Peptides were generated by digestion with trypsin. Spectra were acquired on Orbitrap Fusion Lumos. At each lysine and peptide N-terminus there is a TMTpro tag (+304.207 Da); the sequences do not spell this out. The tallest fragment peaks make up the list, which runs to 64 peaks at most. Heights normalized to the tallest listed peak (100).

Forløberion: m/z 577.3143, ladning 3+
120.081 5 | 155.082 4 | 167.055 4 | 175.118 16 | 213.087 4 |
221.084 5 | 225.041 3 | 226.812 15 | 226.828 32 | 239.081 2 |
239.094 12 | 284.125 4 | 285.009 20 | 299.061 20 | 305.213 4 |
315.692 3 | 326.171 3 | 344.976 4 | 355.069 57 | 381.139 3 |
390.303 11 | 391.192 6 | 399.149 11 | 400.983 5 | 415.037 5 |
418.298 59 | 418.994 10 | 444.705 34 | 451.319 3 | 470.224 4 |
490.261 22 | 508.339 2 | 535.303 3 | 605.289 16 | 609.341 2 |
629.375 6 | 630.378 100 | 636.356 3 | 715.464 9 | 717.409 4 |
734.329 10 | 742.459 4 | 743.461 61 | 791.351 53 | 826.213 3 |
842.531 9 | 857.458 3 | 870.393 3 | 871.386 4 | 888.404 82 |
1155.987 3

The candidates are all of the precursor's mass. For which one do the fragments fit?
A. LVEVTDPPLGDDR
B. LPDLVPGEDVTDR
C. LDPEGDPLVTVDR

It's B: LPDLVPGEDVTDR.

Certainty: 0.99
Fragment assignments:
175.12  y1
391.19  y3
490.26  y4
605.29  y5
734.33  y6
791.35  y7
888.40  y8
444.71  y8^2
418.30  b1
630.38  b3
743.46  b4
842.53  b5
870.39  y8-H2O
871.39  y8-NH3
390.30  a1
715.46  a4
155.08  internal PG
213.09  internal PD
284.13  internal PGE
326.17  internal PDL
399.15  internal PGED
305.21  whole tag